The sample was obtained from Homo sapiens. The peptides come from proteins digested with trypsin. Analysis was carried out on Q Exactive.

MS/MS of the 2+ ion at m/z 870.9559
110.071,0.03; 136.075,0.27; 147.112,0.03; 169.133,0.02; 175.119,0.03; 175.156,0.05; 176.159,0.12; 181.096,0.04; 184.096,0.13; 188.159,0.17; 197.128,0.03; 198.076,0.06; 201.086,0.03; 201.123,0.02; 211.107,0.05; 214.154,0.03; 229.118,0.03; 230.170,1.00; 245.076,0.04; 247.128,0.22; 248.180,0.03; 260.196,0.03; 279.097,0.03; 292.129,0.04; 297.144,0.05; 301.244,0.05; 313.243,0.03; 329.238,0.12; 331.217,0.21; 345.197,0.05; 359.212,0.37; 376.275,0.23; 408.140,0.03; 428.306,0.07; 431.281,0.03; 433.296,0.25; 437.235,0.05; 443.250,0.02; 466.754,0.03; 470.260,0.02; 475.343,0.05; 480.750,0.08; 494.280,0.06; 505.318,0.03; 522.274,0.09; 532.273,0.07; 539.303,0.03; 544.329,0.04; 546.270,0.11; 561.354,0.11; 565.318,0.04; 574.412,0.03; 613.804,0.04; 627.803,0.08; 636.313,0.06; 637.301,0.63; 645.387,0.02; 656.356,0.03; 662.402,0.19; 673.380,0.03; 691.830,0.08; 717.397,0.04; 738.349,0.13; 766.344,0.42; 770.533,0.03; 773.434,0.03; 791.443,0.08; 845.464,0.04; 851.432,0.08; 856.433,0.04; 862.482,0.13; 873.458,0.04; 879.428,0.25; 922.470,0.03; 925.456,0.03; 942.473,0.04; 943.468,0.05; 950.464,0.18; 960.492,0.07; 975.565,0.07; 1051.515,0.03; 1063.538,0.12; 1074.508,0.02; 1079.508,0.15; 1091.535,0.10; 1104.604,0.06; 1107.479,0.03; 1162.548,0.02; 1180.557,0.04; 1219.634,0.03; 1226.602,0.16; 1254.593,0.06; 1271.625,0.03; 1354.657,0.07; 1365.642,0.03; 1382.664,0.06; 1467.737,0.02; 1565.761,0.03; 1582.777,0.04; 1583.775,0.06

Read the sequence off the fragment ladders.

Precursor neutral mass is 1739.897 Da (m/z 870.9559, charge state 2+).

y ions read from the C-terminal end; the starting point is water plus a proton (19.018):
y1 376.275: +357.257 = K(+229.16)
y2 433.296: +57.021 = G
y3 561.354: +128.058 = Q
y4 662.402: +101.048 = T
y5 791.443: +129.041 = E
y6 862.482: +71.039 = A
y7 975.565: +113.083 = L/I
y8 1104.604: +129.039 = E
y9 1219.634: +115.030 = D
MH+ minus the last y ion: 521.27 = perhaps E + Y, after taking off the terminal +229.16 (order unknown)

Start at 1.007 (a proton) and follow the b series from the N-terminus:
b1 359.212: +358.205 = E with the terminal +229.16
b2 522.274: +163.062 = Y
b3 637.301: +115.027 = D
b4 766.344: +129.043 = E
b5 879.428: +113.084 = L/I
b6 950.464: +71.036 = A
b7 1079.508: +129.044 = E
b8 1180.557: +101.049 = T
b10 1365.642: +185.085 = perhaps A + N, or G + Q (order unknown)
From the last b ion to the whole peptide (MH+, less water): 357.25 = K(+229.16)

Assigned peptide [TMT6plex]-EYDELAETQGK[TMT6plex], theoretical mass 1739.898 Da. Telling L from I takes more than these masses.

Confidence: firm, 99%
Explained peaks: y1 +K[TMT6plex] at 376.275, y2 +G at 433.296, y3 +Q at 561.354, y4 +T at 662.402, y5 +E at 791.443, y6 +A at 862.482, y7 +L at 975.565, y8 +E at 1104.604, y9 +D at 1219.634, b1 +[TMT6plex]-E at 359.212, b2 +Y at 522.274, b3 +D at 637.301, b4 +E at 766.344, b5 +L at 879.428, b6 +A at 950.464, b7 +E at 1079.508, b8 +T at 1180.557, b10 +QG at 1365.642, y3-NH3 at 544.329, y5-H2O at 773.434, b8-H2O at 1162.548, a1 at 331.217, a2 at 494.280, a4 at 738.349, a5 at 851.432, a6 at 922.470, a7 at 1051.515, internal-AE at 201.086, internal-DE at 245.076, internal-YD at 279.097, internal-YDE at 408.140, imm(Y) at 136.075, tag ion at 230.170